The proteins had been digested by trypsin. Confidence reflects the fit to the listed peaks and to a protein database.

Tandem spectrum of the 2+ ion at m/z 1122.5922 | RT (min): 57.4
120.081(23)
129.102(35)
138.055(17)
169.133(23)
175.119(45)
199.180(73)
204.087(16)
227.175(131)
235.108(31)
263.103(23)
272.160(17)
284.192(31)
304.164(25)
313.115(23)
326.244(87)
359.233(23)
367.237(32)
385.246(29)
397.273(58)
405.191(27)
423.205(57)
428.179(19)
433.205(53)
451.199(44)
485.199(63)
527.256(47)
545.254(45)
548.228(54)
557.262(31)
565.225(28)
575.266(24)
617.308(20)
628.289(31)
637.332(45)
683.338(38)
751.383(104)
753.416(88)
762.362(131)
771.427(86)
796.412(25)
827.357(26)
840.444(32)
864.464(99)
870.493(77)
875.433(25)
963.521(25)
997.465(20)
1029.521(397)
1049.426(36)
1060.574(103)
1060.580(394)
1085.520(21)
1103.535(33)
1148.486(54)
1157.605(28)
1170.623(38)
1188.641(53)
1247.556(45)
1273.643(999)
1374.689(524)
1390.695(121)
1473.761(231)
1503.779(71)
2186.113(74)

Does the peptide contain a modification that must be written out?
No, nothing to report.

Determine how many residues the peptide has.
21 amino acid residues.

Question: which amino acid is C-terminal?
It is arginine (R).

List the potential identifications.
{"IIVATGSEVTPFPGITIDEER": "high"}

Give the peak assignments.
imm. F 120.081, y1 175.119, a2 199.180, b2 227.175, int VAT 272.160, y2 304.164, b3 326.244, int IVAT 385.246, y3 433.205, y4 548.228, y11^2 637.332, b8-18 753.416, y6 762.362, b8 771.427, b9 870.493, y9 1029.521, y11 1273.643, y12 1374.689, y13 1473.761

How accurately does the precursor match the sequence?
Against the calculated m/z of 1122.5915, the error is +0.6 ppm.